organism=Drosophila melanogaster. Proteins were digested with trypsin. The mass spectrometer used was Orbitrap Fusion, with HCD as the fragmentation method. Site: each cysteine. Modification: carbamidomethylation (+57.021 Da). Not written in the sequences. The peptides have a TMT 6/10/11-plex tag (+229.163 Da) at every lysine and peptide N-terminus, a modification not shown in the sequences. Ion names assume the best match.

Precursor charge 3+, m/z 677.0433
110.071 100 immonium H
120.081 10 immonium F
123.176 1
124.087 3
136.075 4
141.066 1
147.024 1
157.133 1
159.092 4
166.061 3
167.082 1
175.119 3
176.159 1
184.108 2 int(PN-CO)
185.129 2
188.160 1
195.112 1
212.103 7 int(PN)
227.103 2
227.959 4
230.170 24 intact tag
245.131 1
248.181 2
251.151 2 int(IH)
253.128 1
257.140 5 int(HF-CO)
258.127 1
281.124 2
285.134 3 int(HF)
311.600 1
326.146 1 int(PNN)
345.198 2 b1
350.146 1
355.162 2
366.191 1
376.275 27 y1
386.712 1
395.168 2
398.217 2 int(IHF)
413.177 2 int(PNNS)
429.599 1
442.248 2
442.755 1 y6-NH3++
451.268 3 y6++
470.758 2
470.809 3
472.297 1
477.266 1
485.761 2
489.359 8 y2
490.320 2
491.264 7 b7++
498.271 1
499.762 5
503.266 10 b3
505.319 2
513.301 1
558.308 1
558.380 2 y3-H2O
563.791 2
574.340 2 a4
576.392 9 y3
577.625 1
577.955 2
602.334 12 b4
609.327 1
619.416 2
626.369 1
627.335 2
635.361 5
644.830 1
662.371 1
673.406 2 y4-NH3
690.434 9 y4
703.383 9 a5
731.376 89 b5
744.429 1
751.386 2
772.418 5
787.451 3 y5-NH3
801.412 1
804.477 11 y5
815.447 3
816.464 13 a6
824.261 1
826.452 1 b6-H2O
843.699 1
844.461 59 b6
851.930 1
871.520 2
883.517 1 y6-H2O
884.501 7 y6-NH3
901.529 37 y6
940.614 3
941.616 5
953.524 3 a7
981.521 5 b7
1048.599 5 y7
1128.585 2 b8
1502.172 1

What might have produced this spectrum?
DGTVEIHFPNNSIK
Est. probability: 99%

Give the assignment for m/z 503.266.
You are looking at b3 at m/z 503.266, which corresponds to the first 3 residues (DGT), charge 1+.

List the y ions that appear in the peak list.
y1, y2, y3, y4, y5, y6 and y7.

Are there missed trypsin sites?
Missed cleavages: none.

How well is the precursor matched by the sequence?
The error is +1.7 ppm, given a calculated m/z of 677.0421.